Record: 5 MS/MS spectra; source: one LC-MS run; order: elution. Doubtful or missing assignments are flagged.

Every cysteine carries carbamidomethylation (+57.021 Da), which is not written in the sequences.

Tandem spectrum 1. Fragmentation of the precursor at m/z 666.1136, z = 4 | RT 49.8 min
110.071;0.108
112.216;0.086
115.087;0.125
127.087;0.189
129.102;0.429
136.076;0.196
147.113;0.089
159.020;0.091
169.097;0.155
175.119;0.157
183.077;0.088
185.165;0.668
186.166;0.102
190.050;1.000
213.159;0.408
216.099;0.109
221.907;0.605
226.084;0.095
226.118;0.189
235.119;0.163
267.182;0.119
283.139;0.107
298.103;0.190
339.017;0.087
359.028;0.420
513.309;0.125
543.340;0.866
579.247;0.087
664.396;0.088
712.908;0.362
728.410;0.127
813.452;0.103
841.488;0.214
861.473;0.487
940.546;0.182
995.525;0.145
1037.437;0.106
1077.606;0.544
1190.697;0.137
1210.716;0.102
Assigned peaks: {"175.119": "y1 +R", "728.410": "y7", "841.488": "y8 +L", "940.546": "y9 +V", "1077.606": "y10 +H", "1190.697": "y11 +I", "712.908": "y13^2 +PH", "861.473": "y16^2 +PAE", "213.159": "b2 +LV", "185.165": "a2", "226.118": "internal-GAP", "283.139": "internal-PQG", "110.071": "immonium H", "186.166": "a2 isotope"}
Sequences that fit:
* LVASSQPQGAPAEPHIHVLASPNALR selected as M+1 - strong, 90%
Modified residues: none; Bonds covered: 9 of 25; Taxon: Homo sapiens

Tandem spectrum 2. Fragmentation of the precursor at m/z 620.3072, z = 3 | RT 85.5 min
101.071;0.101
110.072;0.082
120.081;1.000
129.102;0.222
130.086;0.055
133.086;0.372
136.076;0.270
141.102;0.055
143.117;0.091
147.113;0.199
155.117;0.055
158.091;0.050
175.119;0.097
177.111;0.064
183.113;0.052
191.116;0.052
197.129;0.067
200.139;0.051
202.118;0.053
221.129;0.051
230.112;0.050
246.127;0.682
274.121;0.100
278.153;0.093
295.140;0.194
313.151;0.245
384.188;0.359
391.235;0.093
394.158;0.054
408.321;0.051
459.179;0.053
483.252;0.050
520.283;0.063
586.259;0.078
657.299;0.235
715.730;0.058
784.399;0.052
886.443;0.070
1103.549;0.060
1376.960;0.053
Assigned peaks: {"147.113": "y1 +K", "278.153": "y2 +M", "391.235": "y3 +L", "520.283": "y4 +E", "784.399": "y6 +TY", "1103.549": "y9 +AFT", "274.121": "b2 +CI", "586.259": "b5 +PSQ", "657.299": "b6 +A", "129.102": "y1-H2O", "130.086": "y1-NH3", "384.188": "y6-NH3^2", "246.127": "a2", "295.140": "internal-PSQ-H2O", "313.151": "internal-PSQ", "394.158": "internal-TYE", "483.252": "internal-PSQAV", "101.071": "immonium Q", "120.081": "immonium F", "136.076": "immonium Y"}
Sequences that fit:
* CIPSQAVAFTTYELMK - very strong, 99%
Modified residues: only the fixed ones; Bonds covered: 9 of 15; Taxon: Homo sapiens

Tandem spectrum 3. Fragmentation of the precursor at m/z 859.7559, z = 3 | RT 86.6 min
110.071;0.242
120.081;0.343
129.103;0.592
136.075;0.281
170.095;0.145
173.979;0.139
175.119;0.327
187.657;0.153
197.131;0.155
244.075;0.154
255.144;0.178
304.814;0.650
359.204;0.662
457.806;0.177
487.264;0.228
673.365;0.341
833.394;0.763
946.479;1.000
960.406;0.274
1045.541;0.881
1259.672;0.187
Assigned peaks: {"175.119": "y1 +R", "359.204": "y3 +SP", "487.264": "y4 +Q", "673.365": "y6 +SV", "833.394": "y7 +C", "946.479": "y8 +L", "1045.541": "y9 +V", "1259.672": "y11 +TL", "960.406": "b9", "255.144": "y2-NH3"}
Sequences that fit:
* [Carbamyl]-QLADGSMDVVVCTLVLCSVQSPR - strong, 90%
Modified residues: carbamylation on the N-terminus; Bonds covered: 9 of 22; Taxon: Homo sapiens

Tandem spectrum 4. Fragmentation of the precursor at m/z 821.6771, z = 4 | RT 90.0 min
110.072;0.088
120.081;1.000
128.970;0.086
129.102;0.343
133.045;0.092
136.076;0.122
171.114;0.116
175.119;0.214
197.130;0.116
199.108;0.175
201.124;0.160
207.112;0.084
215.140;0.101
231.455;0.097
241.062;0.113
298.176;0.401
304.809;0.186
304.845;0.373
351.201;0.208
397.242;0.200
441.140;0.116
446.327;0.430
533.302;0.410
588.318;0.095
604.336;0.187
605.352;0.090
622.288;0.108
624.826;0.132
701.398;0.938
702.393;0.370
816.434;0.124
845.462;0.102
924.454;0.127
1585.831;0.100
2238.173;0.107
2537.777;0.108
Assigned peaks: {"175.119": "y1 +R", "533.302": "y5", "604.336": "y6 +A", "701.398": "y7 +P", "351.201": "y7^2", "199.108": "b2 +TP", "298.176": "b3 +V", "397.242": "b4 +V", "171.114": "a2", "197.130": "internal-PV", "201.124": "internal-VT", "110.072": "immonium H", "120.081": "immonium F", "136.076": "immonium Y"}
Sequences that fit:
* TPVVTGTGPNFSLGELQGHLAYDLNPASTGLR selected as M+1 - weak, 55%

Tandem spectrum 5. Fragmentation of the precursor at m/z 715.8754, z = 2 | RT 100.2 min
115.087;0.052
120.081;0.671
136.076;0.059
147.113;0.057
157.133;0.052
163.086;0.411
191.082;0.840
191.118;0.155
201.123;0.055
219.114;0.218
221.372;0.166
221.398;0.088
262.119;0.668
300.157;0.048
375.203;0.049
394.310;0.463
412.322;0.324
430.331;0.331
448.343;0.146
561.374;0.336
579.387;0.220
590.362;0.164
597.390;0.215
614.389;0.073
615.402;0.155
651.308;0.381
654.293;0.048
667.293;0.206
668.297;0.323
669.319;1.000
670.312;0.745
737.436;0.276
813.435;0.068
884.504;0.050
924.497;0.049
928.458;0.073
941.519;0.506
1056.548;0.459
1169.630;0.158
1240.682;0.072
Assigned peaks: {"147.113": "y1 +K", "590.362": "y5", "737.436": "y6 +F", "884.504": "y7 +F", "941.519": "y8 +G", "1056.548": "y9 +D", "1169.630": "y10 +L", "1240.682": "y11 +A", "191.082": "b1 +[Carbamyl]-F", "262.119": "b2 +A", "375.203": "b3 +L", "924.497": "y8-NH3", "163.086": "a1", "201.123": "internal-SI", "300.157": "internal-ALD", "120.081": "immonium F"}
Sequences that fit:
* [Carbamyl]-FALDGFFSSIRK - very strong, 99%
Modified residues: carbamylation on the N-terminus; Bonds covered: 8 of 11; Taxon: Homo sapiens

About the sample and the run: Material from Homo sapiens was analysed. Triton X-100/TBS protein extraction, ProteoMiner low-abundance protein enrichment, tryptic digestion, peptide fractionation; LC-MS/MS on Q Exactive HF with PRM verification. Digestion of the proteins employed trypsin. Fragmentation by HCD.